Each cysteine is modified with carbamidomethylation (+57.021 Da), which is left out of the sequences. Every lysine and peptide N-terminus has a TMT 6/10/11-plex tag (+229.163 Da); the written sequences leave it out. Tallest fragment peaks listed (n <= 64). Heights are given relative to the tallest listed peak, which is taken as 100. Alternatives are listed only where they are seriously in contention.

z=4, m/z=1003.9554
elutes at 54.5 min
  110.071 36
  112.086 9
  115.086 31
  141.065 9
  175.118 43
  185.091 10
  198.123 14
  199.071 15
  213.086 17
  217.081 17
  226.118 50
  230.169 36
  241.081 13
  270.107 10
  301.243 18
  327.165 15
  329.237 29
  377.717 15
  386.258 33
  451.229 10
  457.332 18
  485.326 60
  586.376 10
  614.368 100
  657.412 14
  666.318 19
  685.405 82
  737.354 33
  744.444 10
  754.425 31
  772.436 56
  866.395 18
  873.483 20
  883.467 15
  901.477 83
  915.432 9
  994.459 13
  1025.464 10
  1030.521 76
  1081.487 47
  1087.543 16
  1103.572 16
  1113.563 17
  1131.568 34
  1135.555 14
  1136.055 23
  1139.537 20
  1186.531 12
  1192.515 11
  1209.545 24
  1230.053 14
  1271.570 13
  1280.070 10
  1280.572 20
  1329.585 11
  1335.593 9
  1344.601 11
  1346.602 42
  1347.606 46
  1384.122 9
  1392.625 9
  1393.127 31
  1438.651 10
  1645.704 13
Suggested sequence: VGVEASEETPQTSSSSARPGT(ph)PSDHQSQEASQFER
Posterior probability: 35%
Other contenders: VGVEASEETPQTS(ph)SSSARPGTPSDHQSQEASQFER (15%); VGVEASEETPQTSS(ph)SSARPGTPSDHQSQEASQFER (15%); VGVEASEETPQTSSS(ph)SARPGTPSDHQSQEASQFER (10%)
Too few site-determining ions to place the modification firmly.
Precursor neutral mass: 4011.792 Da
Marked peaks (best match):
110.07,immonium H
112.09,immonium R-NH3
175.12,y1
185.09,internal-PS
199.07,internal-SE-H2O
217.08,internal-SE
226.12,y3^2
230.17,intact tag
301.24,a1
327.17,internal-TPQ
329.24,b1
386.26,b2
451.23,y3
457.33,a3
485.33,b3
586.38,a4
614.37,b4
657.41,a5
666.32,y5
685.41,b5
737.35,y6
744.44,a6
754.43,b6-H2O
772.44,b6
866.40,y7
873.48,a7
883.47,b7-H2O
901.48,b7
994.46,y8
1030.52,b8
1081.49,y9
1103.57,a9
1113.56,b9-H2O
1131.57,b9
1135.56,b21-H3PO4^2
1136.06,b21-H3PO4^2 13C
1192.52,y10-NH3
1209.55,y10
1280.07,y24-H3PO4^2
1280.57,y24-H3PO4^2 13C
1329.59,y11-NH3
1346.60,y11
1347.61,y11 13C
1392.63,y26-H3PO4^2
1645.70,y14

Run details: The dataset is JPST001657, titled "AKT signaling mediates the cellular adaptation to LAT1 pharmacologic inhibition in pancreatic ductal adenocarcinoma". The biological source of the sample is Homo sapiens. Peptides were produced with trypsin as the protease. Which instrument? Q Exactive.